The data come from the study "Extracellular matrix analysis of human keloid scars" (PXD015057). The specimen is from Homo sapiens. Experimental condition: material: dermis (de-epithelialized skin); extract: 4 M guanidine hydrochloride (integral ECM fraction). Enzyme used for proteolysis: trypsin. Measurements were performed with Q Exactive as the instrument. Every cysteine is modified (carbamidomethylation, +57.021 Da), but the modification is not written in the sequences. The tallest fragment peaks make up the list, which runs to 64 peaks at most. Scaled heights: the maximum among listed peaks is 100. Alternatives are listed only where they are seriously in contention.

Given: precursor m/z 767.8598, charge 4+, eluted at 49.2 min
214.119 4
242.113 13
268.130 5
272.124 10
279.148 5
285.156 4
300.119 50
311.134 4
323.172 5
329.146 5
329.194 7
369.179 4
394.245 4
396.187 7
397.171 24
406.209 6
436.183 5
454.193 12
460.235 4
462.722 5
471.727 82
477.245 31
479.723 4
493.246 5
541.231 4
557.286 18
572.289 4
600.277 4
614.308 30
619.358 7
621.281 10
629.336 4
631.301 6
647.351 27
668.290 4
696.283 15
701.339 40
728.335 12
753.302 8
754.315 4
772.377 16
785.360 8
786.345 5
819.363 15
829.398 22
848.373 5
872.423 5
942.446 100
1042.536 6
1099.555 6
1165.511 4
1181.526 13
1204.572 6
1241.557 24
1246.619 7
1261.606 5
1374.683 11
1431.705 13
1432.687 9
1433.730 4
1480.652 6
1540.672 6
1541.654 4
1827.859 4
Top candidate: GLPGPPGAP[Oxidation]GPQGFQGPP[Oxidation]GEP[Oxidation]GEP[Oxidation]GASGPMGPR
Probability: 65%
Other possibilities: -
Fragment assignments: 242.113 [internal GAP[Oxidation]] | 268.130 [internal P[Oxidation]GP] | 279.148 [y5^2] | 300.119 [internal P[Oxidation]GE] | 323.172 [internal PPGA] | 329.146 [internal P[Oxidation]GAS] | 329.194 [y3] | 396.187 [internal P[Oxidation]GPQ] | 397.171 [internal PP[Oxidation]GE] | 406.209 [internal PGPPG] | 460.235 [y4] | 462.722 [y10-H2O^2] | 471.727 [y10^2] | 477.245 [internal PGPPGA] | 557.286 [y5] | 600.277 [internal P[Oxidation]GPQGF] | 614.308 [y6] | 619.358 [a8] | 621.281 [y13^2] | 629.336 [b8-H2O] | 647.351 [b8] | 701.339 [y7] | 772.377 [y8] | 819.363 [y17^2] | 829.398 [y9] | 942.446 [y10] | 1042.536 [b12] | 1099.555 [b13] | 1241.557 [y13] | 1246.619 [b14] | 1374.683 [b15] | 1431.705 [b16] | 1540.672 [y16] | 1827.859 [b20]